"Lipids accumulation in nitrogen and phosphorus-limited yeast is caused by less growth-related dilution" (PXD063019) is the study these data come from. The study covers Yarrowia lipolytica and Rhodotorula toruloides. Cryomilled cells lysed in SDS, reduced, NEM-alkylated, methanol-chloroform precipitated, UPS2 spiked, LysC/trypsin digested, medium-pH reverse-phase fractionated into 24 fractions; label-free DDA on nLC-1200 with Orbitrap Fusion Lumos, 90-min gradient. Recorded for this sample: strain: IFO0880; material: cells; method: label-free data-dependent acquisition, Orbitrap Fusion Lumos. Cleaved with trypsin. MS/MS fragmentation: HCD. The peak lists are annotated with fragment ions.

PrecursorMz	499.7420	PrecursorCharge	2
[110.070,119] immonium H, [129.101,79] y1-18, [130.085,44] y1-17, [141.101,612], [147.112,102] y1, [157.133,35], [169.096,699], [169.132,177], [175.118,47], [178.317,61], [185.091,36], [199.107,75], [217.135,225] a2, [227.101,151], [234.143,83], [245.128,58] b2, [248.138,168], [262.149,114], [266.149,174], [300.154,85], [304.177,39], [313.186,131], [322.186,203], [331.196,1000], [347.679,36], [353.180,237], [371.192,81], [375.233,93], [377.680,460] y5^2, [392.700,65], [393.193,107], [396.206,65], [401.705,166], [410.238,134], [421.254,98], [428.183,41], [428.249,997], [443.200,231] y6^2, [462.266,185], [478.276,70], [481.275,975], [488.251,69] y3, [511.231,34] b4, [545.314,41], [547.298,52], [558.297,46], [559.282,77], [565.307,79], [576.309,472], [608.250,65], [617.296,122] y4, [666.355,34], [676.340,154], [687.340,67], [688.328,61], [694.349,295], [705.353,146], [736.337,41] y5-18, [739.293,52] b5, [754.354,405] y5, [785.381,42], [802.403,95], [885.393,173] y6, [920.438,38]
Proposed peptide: IMHEC[Nethylmaleimide]IK
Confidence in the match: confident
Mods: N-ethylmaleimide on C5
Error: -3.1 ppm
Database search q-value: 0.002
Precursor neutral mass: 997.469 Da
Stretches of unproven order: none
Likely also present: AIHVGSEPENSISR [z=3] - y1 175.118, y2 262.149, b3 322.186, y3 375.233, b4 421.254, y4 462.266, b5 478.276, b6 565.307, y5 576.309, b7 694.349, y6 705.353, y7 802.403, b9 920.438